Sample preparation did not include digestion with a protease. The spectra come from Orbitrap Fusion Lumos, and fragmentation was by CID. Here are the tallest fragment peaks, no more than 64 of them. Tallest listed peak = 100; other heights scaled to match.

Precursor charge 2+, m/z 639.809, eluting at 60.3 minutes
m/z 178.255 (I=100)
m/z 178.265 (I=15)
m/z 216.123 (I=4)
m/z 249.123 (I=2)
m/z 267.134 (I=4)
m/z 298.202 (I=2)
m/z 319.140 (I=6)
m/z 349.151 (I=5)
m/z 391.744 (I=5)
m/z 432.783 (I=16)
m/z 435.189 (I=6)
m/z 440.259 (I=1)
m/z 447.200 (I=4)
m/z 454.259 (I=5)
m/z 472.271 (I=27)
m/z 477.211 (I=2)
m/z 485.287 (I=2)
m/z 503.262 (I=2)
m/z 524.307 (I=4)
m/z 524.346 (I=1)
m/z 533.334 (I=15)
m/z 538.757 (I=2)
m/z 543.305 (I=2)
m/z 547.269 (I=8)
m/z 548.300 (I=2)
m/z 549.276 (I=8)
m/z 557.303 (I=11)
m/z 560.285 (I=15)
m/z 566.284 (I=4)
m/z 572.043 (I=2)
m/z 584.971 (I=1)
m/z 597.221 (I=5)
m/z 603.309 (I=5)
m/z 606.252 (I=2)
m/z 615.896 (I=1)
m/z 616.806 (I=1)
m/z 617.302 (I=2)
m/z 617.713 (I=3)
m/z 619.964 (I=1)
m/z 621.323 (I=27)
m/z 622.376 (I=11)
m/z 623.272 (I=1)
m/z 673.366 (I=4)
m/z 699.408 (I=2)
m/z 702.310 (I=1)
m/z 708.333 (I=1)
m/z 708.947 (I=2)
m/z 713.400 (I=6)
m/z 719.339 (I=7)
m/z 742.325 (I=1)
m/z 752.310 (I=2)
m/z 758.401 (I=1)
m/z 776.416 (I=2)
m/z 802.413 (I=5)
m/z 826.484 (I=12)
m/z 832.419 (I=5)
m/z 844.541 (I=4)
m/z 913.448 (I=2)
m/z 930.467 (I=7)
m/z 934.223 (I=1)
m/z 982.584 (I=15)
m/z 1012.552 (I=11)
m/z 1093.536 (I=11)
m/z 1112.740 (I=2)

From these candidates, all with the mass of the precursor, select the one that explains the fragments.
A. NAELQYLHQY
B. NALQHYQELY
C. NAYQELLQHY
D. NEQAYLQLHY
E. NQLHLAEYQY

C (NAYQELLQHY). Matches (b and y ions) = 7 for A, 3 for B, 14 for C, 6 for D and 1 for E.

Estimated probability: 99%
Peak identities: {"560.285": "y4+", "1093.536": "y8+", "549.276": "b9++", "547.269": "y8++", "930.467": "y7+", "719.339": "b6+", "319.140": "y2+", "349.151": "b3+", "802.413": "y6+", "832.419": "b7+", "447.200": "y3+", "673.366": "y5+", "538.757": "y8-NH3++", "606.252": "b5+", "913.448": "y7-NH3+", "477.211": "b4+", "702.310": "b6-NH3+"}